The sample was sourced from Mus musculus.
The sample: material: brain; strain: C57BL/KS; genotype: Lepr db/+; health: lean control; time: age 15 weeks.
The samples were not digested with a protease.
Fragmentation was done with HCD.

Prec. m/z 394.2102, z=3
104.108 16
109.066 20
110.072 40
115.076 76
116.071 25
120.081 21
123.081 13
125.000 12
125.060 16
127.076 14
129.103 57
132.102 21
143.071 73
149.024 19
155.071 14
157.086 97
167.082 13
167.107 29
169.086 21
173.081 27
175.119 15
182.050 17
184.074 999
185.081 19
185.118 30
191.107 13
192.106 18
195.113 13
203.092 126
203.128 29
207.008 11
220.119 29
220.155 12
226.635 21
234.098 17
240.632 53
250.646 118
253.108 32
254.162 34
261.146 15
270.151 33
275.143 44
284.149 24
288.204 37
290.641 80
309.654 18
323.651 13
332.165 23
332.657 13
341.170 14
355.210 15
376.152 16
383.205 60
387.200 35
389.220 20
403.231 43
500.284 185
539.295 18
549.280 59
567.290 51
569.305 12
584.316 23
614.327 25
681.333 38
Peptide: PREPSNPDRL - almost certain
Error: +7.7 ppm | Share of listed intensity explained: 28% | Bond coverage: 8 of 9 | Source protein: Eukaryotic translation initiation factor 4B (Eif4b, Q8BGD9) | Protein positions: 127-136 | Order taken from the database: P1-R2
Fragment annotation: y1 132.10, b3^2+ 192.11, b4^2+ 240.63, y4^2+ 250.65, b2 254.16, b5-H2O^2+ 275.14, b5^2+ 284.15, y2 288.20, b6-H2O^2+ 332.17, b6-NH3^2+ 332.66, b6^2+ 341.17, a3 355.21, b3 383.21, y3 403.23, y4 500.28, a5 539.30, b5-H2O 549.28, b5 567.29, y5 614.33, b6 681.33